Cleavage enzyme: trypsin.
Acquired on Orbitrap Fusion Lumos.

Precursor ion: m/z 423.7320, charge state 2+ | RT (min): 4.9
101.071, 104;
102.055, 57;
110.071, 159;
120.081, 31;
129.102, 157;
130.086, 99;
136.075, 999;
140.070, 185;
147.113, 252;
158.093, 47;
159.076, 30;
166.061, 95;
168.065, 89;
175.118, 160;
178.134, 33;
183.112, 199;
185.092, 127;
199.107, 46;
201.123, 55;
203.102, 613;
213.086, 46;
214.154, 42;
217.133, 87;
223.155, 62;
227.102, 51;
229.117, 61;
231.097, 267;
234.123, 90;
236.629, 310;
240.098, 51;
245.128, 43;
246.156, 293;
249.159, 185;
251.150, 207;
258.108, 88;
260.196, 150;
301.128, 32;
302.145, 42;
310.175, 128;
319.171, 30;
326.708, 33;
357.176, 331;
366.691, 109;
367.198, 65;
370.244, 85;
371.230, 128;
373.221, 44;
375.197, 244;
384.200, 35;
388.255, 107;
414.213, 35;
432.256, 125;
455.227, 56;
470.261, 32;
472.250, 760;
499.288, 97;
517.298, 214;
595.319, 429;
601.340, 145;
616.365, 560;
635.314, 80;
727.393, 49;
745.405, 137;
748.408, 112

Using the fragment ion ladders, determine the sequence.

The precursor at m/z 423.7320 with charge 2+ has a neutral mass of 845.449 Da.

The y ladder begins at 19.018 (water plus a proton) and is read from the C-terminus:
y1 147.113: +128.095 = K
y2 260.196: +113.083 = L/I
y3 388.255: +128.059 = Q
y4 517.298: +129.043 = E
y5 616.365: +99.067 = V
y6 745.405: +129.040 = E
Remaining mass between the last y ion and MH+: 101.05 = T

The peptide comes out as TEVEQLK, calculated mass 845.449 Da. The masses do not tell L from I, so that choice is not read from the ladders.

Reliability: 0.99
Fragment matches:
147.113,y1
260.196,y2
388.255,y3
517.298,y4
616.365,y5
745.405,y6
231.097,b2
129.102,y1-H2O
130.086,y1-NH3
370.244,y3-H2O
371.230,y3-NH3
499.288,y4-H2O
727.393,y6-H2O
213.086,b2-H2O
203.102,a2
357.176,internal-VEQ
470.261,internal-VEQL
101.071,immonium Q
102.055,immonium E